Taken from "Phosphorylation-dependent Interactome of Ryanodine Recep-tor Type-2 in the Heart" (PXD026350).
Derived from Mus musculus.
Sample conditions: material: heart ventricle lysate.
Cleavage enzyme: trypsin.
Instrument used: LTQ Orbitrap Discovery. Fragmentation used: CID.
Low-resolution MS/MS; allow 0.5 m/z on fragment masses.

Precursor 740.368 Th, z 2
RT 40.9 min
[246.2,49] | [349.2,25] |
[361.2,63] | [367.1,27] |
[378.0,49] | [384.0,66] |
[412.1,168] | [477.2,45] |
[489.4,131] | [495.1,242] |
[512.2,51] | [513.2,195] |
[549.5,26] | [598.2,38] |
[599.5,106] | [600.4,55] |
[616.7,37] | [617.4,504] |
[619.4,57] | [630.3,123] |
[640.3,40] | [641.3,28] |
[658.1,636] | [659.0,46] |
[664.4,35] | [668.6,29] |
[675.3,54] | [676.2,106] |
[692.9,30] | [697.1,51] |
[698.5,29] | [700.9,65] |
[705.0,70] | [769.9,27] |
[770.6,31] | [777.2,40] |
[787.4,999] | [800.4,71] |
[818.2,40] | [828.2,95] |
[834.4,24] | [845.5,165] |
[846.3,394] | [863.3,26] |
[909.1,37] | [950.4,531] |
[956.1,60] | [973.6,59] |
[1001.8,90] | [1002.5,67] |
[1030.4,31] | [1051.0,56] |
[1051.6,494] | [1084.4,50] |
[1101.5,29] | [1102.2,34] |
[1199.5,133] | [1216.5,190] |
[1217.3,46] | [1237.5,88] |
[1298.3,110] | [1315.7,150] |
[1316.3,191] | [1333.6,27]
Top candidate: (+57.02)-QGWTYGIQQDVK - 0.45; or something else - 0.55
Fragment annotation:
m/z 246.2: y2
m/z 361.2: y3
m/z 489.4: y4
m/z 617.4: y5
m/z 787.4: y7
m/z 950.4: y8
m/z 1051.6: y9
m/z 1237.5: y10
m/z 619.4: y10^2+
m/z 863.3: b7
m/z 1333.6: b11
m/z 412.1: b3-NH3
m/z 512.2: b4-H2O
m/z 513.2: b4-NH3
m/z 675.3: b5-H2O
m/z 676.2: b5-NH3
m/z 845.5: b7-H2O
m/z 846.3: b7-NH3
m/z 973.6: b8-H2O
m/z 1101.5: b9-H2O
m/z 1216.5: b10-H2O
m/z 1315.7: b11-H2O